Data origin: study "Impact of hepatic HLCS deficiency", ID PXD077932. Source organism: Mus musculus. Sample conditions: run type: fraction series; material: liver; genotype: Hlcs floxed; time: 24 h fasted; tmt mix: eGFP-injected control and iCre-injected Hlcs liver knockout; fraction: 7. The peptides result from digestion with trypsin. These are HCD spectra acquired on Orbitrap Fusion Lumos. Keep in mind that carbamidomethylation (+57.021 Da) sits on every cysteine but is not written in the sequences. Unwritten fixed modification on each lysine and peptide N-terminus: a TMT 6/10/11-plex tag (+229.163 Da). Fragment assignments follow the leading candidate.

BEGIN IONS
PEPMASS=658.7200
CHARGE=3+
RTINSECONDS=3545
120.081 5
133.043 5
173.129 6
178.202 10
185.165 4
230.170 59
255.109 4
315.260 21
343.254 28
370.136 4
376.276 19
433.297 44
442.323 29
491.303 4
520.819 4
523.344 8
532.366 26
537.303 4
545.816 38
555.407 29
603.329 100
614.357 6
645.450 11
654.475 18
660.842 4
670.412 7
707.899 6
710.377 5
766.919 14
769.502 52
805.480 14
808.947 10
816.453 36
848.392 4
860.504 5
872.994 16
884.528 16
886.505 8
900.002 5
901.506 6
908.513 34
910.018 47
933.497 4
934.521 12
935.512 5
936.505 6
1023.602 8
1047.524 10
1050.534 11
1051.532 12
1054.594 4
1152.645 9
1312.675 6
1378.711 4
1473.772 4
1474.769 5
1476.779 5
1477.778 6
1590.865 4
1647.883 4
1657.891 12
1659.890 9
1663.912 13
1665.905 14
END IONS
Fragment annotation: 376.276 (y1 +K); 433.297 (y2 +G); 532.366 (y3 +V); 645.450 (y4 +L); 805.480 (y5 +C); 934.521 (y6 +E); 545.816 (y7^2 +R); 603.329 (y8^2 +D); 660.842 (y9^2 +D); 710.377 (y10^2 +V); 766.919 (y11^2 +L); 816.453 (y12^2 +V); 343.254 (b1 +I); 442.323 (b2 +V); 555.407 (b3 +L); 654.475 (b4 +V); 769.502 (b5 +D); 884.528 (b6 +D); 520.819 (b7^2 +R); 537.303 (y7-NH3^2); 1023.602 (b7-NH3); 1152.645 (b8-NH3); 1312.675 (b9-NH3); 315.260 (a1); 133.043 (Imm-C(cam)); 230.170 (tag ion)
Proposed sequence: IVLVDDRECLVGK
Probability: 0.99
Theoretical neutral mass: 1973.1385 Da; Share of listed intensity explained: 65%; Backbone bonds with an ion: 12 of 12; Species: Mus musculus; Neutral mass: 1973.138 Da